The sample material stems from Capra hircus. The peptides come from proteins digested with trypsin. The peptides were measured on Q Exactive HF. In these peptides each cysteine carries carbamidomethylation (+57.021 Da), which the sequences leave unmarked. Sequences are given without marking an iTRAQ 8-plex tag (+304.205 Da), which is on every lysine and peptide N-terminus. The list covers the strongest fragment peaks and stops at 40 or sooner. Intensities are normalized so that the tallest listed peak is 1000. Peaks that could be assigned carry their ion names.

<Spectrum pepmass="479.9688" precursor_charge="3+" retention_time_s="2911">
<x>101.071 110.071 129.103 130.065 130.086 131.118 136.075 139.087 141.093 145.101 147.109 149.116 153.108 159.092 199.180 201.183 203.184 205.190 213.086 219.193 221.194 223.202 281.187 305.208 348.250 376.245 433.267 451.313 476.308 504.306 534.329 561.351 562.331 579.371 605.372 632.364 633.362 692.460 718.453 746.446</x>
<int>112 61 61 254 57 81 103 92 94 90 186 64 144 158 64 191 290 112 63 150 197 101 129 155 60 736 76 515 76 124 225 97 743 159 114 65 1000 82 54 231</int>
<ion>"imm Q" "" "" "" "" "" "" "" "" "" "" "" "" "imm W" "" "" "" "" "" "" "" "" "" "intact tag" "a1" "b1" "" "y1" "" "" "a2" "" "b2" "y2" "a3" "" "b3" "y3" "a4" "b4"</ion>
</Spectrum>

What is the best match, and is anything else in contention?
AWALLQK (secure)

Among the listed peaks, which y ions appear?
y1, y2 and y3.

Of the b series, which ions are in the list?
b1, b2, b3 and b4.

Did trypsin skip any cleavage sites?
No missed sites.

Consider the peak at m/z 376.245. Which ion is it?
m/z 376.245 represents b1, namely the first residue (A), charge 1+.